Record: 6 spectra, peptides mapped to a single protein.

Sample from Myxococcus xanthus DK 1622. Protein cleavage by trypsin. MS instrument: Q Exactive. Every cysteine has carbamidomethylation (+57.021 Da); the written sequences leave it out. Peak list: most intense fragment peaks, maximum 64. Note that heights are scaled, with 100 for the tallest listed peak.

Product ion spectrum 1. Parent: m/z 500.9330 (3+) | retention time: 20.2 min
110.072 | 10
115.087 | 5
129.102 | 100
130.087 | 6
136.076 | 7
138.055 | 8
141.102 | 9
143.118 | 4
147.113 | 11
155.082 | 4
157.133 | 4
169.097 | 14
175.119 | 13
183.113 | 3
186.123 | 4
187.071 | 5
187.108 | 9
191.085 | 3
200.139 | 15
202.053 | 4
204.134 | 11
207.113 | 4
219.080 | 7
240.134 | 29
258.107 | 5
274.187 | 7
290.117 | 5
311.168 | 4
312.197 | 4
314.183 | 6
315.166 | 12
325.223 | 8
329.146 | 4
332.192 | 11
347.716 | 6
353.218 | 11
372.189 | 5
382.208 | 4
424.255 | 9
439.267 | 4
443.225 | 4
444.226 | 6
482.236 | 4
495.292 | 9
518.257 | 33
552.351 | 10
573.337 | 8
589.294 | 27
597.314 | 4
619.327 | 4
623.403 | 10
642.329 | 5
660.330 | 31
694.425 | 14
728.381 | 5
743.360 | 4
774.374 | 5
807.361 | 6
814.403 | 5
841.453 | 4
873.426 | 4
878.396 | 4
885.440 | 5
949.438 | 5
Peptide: AKPAAIAAM[Oxidation]AAGEQGK - 0.99
Marked peaks:
129.102  y1-H2O
518.257  y5
660.330  y7
240.134  int. PAA
589.294  y6
200.139  b2
694.425  b8
315.166  y3-NH3
353.218  int. PAAI
147.113  y1
332.192  y3
204.134  y2
552.351  b6
187.108  y2-NH3
424.255  int. PAAIA
495.292  int. PAAIAA
314.183  y3-H2O
130.087  y1-NH3
807.361  y8
347.716  b8^2
814.403  y9-CH4SO
290.117  int. AAM[Oxidation]
258.107  int. AGE
885.440  y10-CH4SO
949.438  y10
878.396  y9
439.267  b5
186.123  y2-H2O
841.453  b9
329.146  int. AAGE
312.197  b7^2
443.225  y4-H2O
183.113  b2-NH3

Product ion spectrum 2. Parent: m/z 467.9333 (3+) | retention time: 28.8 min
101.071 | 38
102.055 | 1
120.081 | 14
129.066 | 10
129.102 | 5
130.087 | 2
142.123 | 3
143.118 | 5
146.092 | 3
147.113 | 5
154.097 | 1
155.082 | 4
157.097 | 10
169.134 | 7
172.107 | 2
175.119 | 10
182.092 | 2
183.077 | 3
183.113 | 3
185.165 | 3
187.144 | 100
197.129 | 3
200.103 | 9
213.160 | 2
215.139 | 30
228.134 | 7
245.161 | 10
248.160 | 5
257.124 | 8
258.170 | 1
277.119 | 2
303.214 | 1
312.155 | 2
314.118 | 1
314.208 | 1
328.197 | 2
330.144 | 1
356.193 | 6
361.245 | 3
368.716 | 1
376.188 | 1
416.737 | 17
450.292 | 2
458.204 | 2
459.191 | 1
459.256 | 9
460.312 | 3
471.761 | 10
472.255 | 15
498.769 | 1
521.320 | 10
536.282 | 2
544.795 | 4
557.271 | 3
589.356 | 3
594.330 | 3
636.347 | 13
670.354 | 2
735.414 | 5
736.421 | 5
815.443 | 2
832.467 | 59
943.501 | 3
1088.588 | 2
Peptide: TLVGAQPVDAFKR - 0.99
Marked peaks:
187.144  a2
832.467  y7
101.071  imm Q
215.139  b2
416.737  y7^2
472.255  y8-NH3^2
120.081  imm F
636.347  y5
157.097  int. VG
129.066  int. GA
521.320  y4
175.119  y1
471.761  y8-H2O^2
257.124  int. GAQ
228.134  int. VGA
356.193  int. VGAQ
129.102  int. VG-CO
735.414  y6
544.795  y10^2
185.165  int. LV-CO
594.330  y11^2
197.129  b2-H2O
943.501  y8-NH3
815.443  y7-NH3
1088.588  y10
536.282  y10-NH3^2
312.155  int. PVD
213.160  int. LV
314.208  b3
303.214  y2
Probable second peptide in the scan: QAFEVLTK (2+), giving y1 147.113, b2 200.103, y2 248.160, y3 361.245, y4 460.312, y5 589.356, y6 736.421

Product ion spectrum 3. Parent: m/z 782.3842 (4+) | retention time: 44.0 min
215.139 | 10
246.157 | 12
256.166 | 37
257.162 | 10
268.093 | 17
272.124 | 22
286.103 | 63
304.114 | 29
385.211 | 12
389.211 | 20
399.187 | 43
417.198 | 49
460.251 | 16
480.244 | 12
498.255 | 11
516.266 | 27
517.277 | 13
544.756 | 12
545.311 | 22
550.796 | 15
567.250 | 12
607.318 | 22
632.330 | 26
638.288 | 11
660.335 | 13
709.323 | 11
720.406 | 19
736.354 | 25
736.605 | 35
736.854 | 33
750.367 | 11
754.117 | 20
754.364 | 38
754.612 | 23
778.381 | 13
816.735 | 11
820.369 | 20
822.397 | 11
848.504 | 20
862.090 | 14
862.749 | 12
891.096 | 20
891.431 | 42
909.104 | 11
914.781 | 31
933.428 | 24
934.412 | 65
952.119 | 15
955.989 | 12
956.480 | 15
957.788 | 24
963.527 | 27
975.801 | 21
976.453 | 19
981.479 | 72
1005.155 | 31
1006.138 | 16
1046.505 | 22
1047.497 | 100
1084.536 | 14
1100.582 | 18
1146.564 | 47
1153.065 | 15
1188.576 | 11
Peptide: LAAEASHAAHEQGKFWEYHDKLFANQK - 0.99
Marked peaks:
981.479  y25^3
891.431  y22^3 isotope
754.364  y26^4 isotope
256.166  b3
736.605  y25^4 isotope
736.854  y25^4 2nd isotope
1005.155  y26^3
914.781  y23^3
963.527  y8
632.330  y10^2
736.354  y25^4
957.788  y24^3
754.612  y26^4 2nd isotope
607.318  y5
272.124  int. AAE
891.096  y22^3
389.211  y3
754.117  y26^4
848.504  y7
720.406  y6
1100.582  y9
460.251  y4
550.796  y9^2
1153.065  y18^2
862.090  y21^3
1084.536  y17^2
385.211  b4
544.756  b11^2
480.244  b10^2
955.989  y15^2
1188.576  y19^2
822.397  b9
257.162  y2-H2O
Probable second peptide in the scan: DSTLVINCNAEVAR (2+), giving y2 246.157, b3 304.114, b4 417.198, b5 516.266, y8 933.428, y9 1046.505

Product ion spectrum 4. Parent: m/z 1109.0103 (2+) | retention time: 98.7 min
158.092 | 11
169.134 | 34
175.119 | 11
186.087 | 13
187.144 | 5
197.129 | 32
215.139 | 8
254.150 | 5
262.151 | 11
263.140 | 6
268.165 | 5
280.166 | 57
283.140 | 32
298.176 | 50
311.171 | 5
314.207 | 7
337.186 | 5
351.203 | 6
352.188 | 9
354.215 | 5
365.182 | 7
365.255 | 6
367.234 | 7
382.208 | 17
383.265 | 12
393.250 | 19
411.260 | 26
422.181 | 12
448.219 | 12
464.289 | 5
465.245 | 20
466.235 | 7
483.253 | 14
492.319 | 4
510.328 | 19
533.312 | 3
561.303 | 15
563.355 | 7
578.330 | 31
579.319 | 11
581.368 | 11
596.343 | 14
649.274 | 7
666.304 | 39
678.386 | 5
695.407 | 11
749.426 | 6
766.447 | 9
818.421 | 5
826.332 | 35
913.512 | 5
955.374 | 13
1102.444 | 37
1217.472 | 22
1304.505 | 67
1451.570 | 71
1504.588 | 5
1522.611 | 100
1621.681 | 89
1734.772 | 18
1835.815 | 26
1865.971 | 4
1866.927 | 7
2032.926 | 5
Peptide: NAPVTIVAFSDFECPFCSR - 0.99
Marked peaks:
1522.611  y12
1621.681  y13
1451.570  y11
1304.505  y10
280.166  int. PVT-H2O
298.176  int. PVT
666.304  y5
1102.444  y8
826.332  y6
169.134  int. PV-CO
197.129  int. PV
283.140  b3
578.330  b6-H2O
1835.815  y15
411.260  int. PVTI
1217.472  y9
465.245  b5-H2O
510.328  int. PVTIV
1734.772  y14
382.208  b4
483.253  b5
596.343  b6
186.087  b2
955.374  y7
422.181  y3
158.092  a2
262.151  y2
581.368  int. PVTIVA
695.407  b7
175.119  y1
579.319  b6-NH3
766.447  b8
215.139  int. TI
649.274  y5-NH3
466.235  b5-NH3
314.207  int. VTI
365.182  b4-NH3
749.426  b8-NH3
913.512  b9
268.165  int. APV
678.386  b7-NH3
1504.588  y12-H2O
354.215  a4
187.144  int. TI-CO

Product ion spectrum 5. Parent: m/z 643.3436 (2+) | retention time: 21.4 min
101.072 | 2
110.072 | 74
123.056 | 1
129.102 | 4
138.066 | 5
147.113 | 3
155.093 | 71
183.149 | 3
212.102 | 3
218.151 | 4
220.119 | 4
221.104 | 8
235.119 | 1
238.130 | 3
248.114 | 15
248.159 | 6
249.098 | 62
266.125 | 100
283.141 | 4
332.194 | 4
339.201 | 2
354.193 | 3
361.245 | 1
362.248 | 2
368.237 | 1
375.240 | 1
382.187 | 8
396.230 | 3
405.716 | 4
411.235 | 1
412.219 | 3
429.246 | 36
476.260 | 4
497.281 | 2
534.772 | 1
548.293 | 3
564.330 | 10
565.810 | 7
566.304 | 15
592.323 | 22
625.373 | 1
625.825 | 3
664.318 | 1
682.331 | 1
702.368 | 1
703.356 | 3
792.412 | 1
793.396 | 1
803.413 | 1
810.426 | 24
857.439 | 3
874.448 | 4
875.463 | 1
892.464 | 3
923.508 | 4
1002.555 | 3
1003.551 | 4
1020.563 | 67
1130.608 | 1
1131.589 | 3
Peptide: HQPLPFHPNAK - 0.99
Marked peaks:
266.125  b2
110.072  imm H
1020.563  y9
249.098  b2-NH3
429.246  y4
810.426  y7
592.323  int. PLPFH
566.304  y5
248.114  b2-H2O
382.187  int. PFH
283.141  int. PNA
405.716  y7^2
218.151  y2
332.194  y3
923.508  y8
476.260  b4
129.102  y1-H2O
857.439  b7
1131.589  y10-NH3
412.219  y4-NH3
212.102  int. PN
703.356  b6-NH3
238.130  a2
147.113  y1
101.072  imm Q
339.201  int. QPL
411.235  y4-H2O
664.318  int. PFHPNA
534.772  b9^2
793.396  y7-NH3
235.119  int. HP
702.368  b6-H2O

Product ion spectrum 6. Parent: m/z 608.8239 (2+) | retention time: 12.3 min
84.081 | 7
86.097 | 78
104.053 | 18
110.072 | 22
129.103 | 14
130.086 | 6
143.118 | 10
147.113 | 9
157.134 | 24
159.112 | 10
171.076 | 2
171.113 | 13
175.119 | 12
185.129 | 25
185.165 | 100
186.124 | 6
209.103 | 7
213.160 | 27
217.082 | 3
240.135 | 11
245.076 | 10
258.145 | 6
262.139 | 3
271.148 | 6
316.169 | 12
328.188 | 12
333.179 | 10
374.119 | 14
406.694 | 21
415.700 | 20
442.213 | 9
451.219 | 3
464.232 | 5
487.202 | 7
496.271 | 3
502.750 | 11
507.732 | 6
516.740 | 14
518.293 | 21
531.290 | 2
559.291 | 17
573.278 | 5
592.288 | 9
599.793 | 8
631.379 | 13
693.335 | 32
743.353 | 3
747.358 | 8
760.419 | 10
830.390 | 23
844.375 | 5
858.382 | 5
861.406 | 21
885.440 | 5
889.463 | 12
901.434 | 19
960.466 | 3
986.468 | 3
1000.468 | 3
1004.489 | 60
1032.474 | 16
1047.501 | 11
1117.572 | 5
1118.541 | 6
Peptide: VIDEEIGKADK - 0.99
Marked peaks:
185.165  a2
86.097  imm L/I
1004.489  y9
213.160  b2
518.293  y5
559.291  y10^2
374.119  int. DEE
129.103  y1-H2O
631.379  y6
171.113  int. IG
889.463  y8
328.188  b3
502.750  y9^2
143.118  int. IG-CO
760.419  y7
245.076  int. DE
333.179  y3
147.113  y1
487.202  int. IDEE
84.081  imm K-NH3
130.086  y1-NH3
186.124  int. GK
1117.572  y10
986.468  y9-H2O
262.139  y2
217.082  int. DE-CO
Probable second peptide in the scan: ALMAHTQMSAR (2+), giving y1 175.119, b2 185.129, b3 316.169, y4 464.232, y5 592.288, y6 693.335, y7 830.390, y8 901.434, y9 1032.474

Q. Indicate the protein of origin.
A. DSBA-like thioredoxin domain protein (MXAN_3206, Q1D7G6).

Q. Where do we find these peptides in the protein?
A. AKPAAIAAMAAGEQGK (14-29), HQPLPFHPNAK (215-225), LAAEASHAAHEQGKFWEYHDKLFANQK (226-252), VIDEEIGKADK (323-333), NAPVTIVAFSDFECPFCSR (387-405), TLVGAQPVDAFKR (522-534).

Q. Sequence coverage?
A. Sequence coverage: 97/551 residues, 18%.